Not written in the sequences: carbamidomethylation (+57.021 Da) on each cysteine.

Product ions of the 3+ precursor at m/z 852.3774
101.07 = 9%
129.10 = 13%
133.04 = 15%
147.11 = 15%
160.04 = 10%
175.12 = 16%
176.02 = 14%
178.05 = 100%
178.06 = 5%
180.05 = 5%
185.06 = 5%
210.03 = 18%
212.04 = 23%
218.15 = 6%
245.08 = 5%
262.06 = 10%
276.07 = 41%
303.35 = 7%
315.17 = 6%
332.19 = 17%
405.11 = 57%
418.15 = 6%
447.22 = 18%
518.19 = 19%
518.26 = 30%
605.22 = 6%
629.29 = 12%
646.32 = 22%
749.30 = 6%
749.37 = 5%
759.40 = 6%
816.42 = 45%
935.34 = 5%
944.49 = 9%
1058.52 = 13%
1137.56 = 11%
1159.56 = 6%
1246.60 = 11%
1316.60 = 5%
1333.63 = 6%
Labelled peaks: immonium Q = 101.07 | y1-H2O = 129.10 | a1 = 133.04 | y1 = 147.11 | y2 = 218.15 | int(DE) = 245.08 | b2 = 276.07 | y3-NH3 = 315.17 | y3 = 332.19 | b3 = 405.11 | int(SSEN) = 418.15 | y4 = 447.22 | b4 = 518.19 | y5 = 518.26 | b5 = 605.22 | y6-NH3 = 629.29 | y6 = 646.32 | y7 = 759.40 | y8 = 816.42 | b8 = 935.34 | y9 = 944.49 | y10 = 1058.52 | y11 = 1159.56 | y12 = 1246.60 | y13-NH3 = 1316.60 | y13 = 1333.63
Best hit: CDELSSENSSLSSTNQGLQADNAK
Probability: 99%
Could also be: none found
PTMs: only the fixed ones
Chemical formula: C99H163N31O46S
Theoretical neutral mass: 2554.1089 Da
Intensity explained: 63%
Cleavages seen: 18 of 23
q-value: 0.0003
Precursor neutral mass: 2554.110 Da

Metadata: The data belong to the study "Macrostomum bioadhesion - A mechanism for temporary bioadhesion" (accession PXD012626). The sample was taken from Macrostomum lignano. Recorded for this sample: strain: DV1; material: tail tissue; extract: deglycosylated. The proteins underwent trypsin digestion. MS2 spectra: HCD, acquired on Q Exactive.